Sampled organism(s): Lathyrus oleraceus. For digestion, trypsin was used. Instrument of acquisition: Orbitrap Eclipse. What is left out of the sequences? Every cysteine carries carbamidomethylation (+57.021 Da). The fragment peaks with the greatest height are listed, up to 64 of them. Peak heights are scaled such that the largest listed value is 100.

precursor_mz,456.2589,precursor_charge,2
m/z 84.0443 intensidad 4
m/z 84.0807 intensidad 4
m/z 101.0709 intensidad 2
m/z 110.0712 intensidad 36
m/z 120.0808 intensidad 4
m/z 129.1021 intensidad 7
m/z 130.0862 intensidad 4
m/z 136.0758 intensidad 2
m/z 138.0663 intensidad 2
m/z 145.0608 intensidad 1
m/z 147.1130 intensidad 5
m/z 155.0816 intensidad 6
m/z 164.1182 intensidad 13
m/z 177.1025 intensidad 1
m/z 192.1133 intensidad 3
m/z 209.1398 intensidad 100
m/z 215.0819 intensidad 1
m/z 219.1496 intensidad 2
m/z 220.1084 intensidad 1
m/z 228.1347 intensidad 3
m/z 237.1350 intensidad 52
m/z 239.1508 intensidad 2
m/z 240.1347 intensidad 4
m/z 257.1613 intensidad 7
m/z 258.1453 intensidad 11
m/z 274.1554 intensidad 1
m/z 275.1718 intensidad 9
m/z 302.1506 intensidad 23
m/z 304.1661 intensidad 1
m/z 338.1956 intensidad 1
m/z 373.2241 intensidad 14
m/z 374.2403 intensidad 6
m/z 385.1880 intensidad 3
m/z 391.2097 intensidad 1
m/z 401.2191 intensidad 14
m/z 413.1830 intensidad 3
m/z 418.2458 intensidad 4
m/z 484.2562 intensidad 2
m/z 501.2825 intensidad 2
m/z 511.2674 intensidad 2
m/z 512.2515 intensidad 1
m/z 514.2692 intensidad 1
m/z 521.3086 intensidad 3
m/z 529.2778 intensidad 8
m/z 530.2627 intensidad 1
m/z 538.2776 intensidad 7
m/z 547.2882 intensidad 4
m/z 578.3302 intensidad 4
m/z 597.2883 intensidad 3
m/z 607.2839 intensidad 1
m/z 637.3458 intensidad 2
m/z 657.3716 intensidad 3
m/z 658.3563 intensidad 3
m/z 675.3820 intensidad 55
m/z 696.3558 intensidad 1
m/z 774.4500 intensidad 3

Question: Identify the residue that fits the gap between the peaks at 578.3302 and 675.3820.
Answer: It works out to 97.0518, which fits proline (P) (residue mass 97.0528).

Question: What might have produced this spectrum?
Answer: HVPGFVQK
Confidence in the match: very high
Alternative assignments: -

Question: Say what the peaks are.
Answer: y(1) = 147.11 | y(2) = 275.17 | y(3) = 374.24 | y(4) = 521.31 | y(5) = 578.33 | y(6) = 675.38 | y(6)^2 = 338.20 | y(7) = 774.45 | b(2) = 237.14 | b(4) = 391.21 | b(5) = 538.28 | b(6) = 637.35 | y(1)-H2O = 129.10 | y(1)-NH3 = 130.09 | y(2)-H2O = 257.16 | y(2)-NH3 = 258.15 | y(6)-NH3 = 658.36 | a(2) = 209.14 | int PG = 155.08 | int VQ = 228.13 | int PGF = 302.15 | int GFV = 304.17 | int VPGF = 401.22 | int PGFVQ = 529.28 | Q-NH3 immonium = 84.04 | K-NH3 immonium = 84.08 | Q immonium = 101.07 | H immonium = 110.07 | F immonium = 120.08